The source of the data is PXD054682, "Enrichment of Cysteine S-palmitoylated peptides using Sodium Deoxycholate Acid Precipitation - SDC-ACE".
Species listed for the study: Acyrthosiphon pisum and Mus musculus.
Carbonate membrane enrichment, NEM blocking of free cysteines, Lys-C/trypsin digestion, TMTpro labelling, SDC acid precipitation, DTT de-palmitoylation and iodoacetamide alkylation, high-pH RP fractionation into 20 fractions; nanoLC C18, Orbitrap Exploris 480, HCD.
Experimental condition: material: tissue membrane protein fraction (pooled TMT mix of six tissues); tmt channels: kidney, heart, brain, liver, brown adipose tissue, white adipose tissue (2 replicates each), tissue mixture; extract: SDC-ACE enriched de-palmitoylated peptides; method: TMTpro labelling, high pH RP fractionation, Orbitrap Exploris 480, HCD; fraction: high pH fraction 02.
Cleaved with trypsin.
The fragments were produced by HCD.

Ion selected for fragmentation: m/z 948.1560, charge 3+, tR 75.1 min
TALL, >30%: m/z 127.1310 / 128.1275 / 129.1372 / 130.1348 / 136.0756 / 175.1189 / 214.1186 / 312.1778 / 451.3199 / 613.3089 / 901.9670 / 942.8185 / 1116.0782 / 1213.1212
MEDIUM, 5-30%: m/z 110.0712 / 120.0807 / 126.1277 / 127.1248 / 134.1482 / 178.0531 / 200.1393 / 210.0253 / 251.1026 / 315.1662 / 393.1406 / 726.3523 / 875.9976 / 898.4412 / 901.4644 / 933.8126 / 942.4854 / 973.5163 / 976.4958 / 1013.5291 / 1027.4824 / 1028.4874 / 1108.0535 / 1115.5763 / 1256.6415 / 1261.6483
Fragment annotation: 175.1189 is y1+ +R, 613.3089 is y4+ +YQF, 898.4412 is y7+ +GLD, 1027.4824 is y8+ +E, 901.4644 is y15++, 214.1186 is b2+ +VN, 315.1662 is b3+ +T, 1115.5763 is b21++, 942.4854 is prec-NH3+++, 120.0807 is immonium F, 136.0756 is immonium Y, 901.9670 is y15++ 13C, 942.8185 is prec-NH3+++ 13C, 1028.4874 is y8+ 13C
Proposed peptide: VNTSPISGREYRATGLIEGLDYQFR (probable, 90%)
Monoisotopic mass: 2841.4410 Da
Precursor mass error: +1.8 ppm
Matched intensity: 35%
Backbone bonds with an ion: 7 of 24
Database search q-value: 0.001